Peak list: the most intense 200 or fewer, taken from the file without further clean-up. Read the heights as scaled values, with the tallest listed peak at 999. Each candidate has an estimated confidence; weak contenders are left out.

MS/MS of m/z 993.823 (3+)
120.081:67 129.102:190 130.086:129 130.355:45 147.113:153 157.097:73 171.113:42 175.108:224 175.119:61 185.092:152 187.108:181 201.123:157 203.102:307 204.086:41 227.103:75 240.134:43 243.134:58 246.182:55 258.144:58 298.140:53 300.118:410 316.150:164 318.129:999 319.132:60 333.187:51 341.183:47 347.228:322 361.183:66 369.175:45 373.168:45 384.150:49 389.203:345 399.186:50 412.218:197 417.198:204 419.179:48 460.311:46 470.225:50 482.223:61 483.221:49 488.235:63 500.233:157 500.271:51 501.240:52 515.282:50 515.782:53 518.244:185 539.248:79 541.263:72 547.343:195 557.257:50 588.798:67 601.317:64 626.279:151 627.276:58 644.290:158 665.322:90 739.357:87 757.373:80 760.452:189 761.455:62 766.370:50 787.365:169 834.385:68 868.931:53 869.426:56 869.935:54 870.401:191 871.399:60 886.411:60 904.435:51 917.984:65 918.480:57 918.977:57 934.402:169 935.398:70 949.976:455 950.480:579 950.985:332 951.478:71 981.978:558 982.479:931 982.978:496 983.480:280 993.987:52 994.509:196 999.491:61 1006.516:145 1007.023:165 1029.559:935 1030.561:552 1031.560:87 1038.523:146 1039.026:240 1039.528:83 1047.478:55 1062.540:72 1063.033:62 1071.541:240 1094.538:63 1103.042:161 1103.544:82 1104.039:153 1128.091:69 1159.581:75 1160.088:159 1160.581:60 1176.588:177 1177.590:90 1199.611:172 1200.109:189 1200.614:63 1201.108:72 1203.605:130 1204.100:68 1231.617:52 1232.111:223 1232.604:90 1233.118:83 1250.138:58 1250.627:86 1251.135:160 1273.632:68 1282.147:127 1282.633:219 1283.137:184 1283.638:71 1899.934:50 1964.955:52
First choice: TTDVTGSIELPEGKEM[+15.9949]VM[+15.9949]PGDNVSITVK
Probability: 99%
Mods: oxidation on M16 and oxidation on M18; Chemical formula: C125H211N31O48S2; Monoisotopic mass: 2978.4464 Da; Observed mass: 2978.447 Da; Stretches of unproven order: G6-S7, P11-E12, G13-V17, P19-D21, N22-V23
Peaks accounted for:
- 129.10: y1-H2O
- 130.09: y1-NH3
- 147.11: y1
- 175.11: a2
- 185.09: b2-H2O
- 187.11: internal-VS
- 201.12: internal-VT
- 203.10: b2
- 227.10: internal-PE
- 240.13: internal-KE-H2O
- 243.13: internal-IE
- 246.18: y2
- 258.14: internal-KE
- 298.14: internal-TDV-H2O
- 300.12: b3-H2O
- 316.15: internal-TDV
- 318.13: b3
- 319.13: b3 iso1
- 347.23: y3
- 384.15: internal-PGDN
- 389.20: a4
- 399.19: b4-H2O
- 412.22: internal-PEGK
- 417.20: b4
- 460.31: y4
- 483.22: internal-PGDNV
- 500.23: b5-H2O
- 501.24: b5-H2O iso1
- 515.28: y10^2+
- 515.78: y10^2+ iso1
- 518.24: b5
- 541.26: internal-PEGKE
- 547.34: y5
- 557.26: b6-H2O
- 588.80: y11^2+
- 644.29: b7-H2O
- 757.37: b8-H2O
- 760.45: y7
- 761.46: y7 iso1
- 868.93: y16^2+
- 869.43: y16^2+ iso1
- 869.94: y16^2+ iso2
- 886.41: b9-H2O
- 904.44: b9
- 949.98: y18-CH4SO^2+
- 950.48: y18-CH4SO^2+ iso1
- 950.99: y18-CH4SO^2+ iso2
- 981.98: y18^2+
- 982.48: y18^2+ iso1
- 982.98: y18^2+ iso2
- 983.48: y18^2+ iso3
- 999.49: b10-H2O
- 1006.52: y19-CH4SO^2+
- 1007.02: y19-CH4SO^2+ iso1
- 1029.56: y10
- 1030.56: y10 iso1
- 1031.56: y10 iso2
- 1038.52: y19^2+
- 1039.03: y19^2+ iso1
- 1039.53: y19^2+ iso2
- 1094.54: y20-NH3^2+
- 1103.04: y20^2+
- 1103.54: y20^2+ iso1
- 1104.04: y20^2+ iso2
- 1159.58: y21^2+
- 1160.09: y21^2+ iso1
- 1160.58: y21^2+ iso2
- 1176.59: y11
- 1177.59: y11 iso1
- 1199.61: y23-CH4SO^2+
- 1200.11: y23-CH4SO^2+ iso1
- 1200.61: y23-CH4SO^2+ iso2
- 1201.11: y23-CH4SO^2+ iso3
- 1231.62: y23^2+
- 1250.14: y24-CH4SO^2+
- 1273.63: y24-NH3^2+
- 1282.15: y24^2+
- 1282.63: b13-H2O
- 1283.64: b13-H2O iso1

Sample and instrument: Peptides were produced with trypsin as the protease. Data were collected on Q Exactive HF.